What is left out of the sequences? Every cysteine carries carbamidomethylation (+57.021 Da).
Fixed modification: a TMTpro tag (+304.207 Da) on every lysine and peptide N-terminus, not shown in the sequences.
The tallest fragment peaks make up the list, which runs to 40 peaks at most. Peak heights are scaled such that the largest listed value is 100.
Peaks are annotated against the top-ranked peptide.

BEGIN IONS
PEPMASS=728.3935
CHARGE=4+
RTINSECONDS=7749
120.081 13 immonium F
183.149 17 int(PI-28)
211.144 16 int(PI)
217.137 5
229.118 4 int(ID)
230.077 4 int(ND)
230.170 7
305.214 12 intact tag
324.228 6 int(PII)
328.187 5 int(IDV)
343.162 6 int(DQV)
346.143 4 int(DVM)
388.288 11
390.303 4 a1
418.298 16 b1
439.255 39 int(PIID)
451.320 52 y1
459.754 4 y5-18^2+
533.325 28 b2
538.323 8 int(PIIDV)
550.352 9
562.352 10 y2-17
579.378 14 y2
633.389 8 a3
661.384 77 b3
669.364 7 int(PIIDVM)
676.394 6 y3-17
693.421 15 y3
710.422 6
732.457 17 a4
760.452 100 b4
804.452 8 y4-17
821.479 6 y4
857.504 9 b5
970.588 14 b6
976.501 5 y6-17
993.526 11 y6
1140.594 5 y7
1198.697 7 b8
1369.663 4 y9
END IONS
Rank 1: IDQVPIIDVMINDFGDQNQK 0.99
Molecular formula: C116[13C]14H210N28[15N]4O40S; Calculated monoisotopic mass: 2909.5454 Da; Precursor error: -0.2 ppm; Backbone bonds with an ion: 14 of 19; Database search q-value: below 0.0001; Source protein: Collagen alpha-1(XI) chain (Col11a1, Q61245); Position in protein: 1773-1792; Species: Mus musculus; Order not shown by the fragments: I7-D8, V9-I11, N12-D13, G15-D16

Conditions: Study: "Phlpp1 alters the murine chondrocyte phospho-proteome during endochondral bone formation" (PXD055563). Sample source (organism): Mus musculus. The sample: material: chondrocytes; extract: total protein (unenriched); fraction: 06. Digest: trypsin. Measured on Orbitrap Fusion Lumos.